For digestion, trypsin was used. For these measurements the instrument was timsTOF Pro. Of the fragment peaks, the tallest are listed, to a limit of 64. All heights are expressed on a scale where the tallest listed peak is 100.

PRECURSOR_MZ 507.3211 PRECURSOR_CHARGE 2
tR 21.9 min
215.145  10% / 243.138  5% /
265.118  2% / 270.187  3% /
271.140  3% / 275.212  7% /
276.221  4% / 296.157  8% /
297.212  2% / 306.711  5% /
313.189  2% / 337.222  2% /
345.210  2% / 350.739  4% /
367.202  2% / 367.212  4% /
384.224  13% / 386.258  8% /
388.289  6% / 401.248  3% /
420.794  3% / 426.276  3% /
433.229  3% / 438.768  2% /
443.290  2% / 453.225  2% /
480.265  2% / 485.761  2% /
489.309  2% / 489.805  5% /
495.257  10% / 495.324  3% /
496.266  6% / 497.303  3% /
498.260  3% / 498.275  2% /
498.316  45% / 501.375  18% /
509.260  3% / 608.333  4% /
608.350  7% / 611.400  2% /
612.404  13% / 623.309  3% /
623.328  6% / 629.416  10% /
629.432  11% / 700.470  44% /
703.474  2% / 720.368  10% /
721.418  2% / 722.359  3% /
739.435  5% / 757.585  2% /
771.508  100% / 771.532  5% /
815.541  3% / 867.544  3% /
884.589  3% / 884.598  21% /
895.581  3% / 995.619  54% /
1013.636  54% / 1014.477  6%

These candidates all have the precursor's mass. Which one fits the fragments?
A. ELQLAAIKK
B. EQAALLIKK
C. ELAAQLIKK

C - ELAAQLIKK.

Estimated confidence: confident
Matched peaks: [(271.140, "internal-AAQ"), (275.212, "y2"), (296.157, "b3-18"), (306.711, "y5-17^2+"), (313.189, "internal-AQL"), (350.739, "y6^2+"), (367.202, "b4-18"), (384.224, "internal-LAAQ"), (386.258, "y7^2+"), (388.289, "y3"), (495.257, "b5-18"), (498.316, "p-18^2+"), (501.375, "y4"), (608.333, "b6-18"), (612.404, "y5-17"), (629.432, "y5"), (700.470, "y6"), (721.418, "b7-18"), (739.435, "b7"), (771.508, "y7"), (884.589, "y8"), (1013.636, "p")]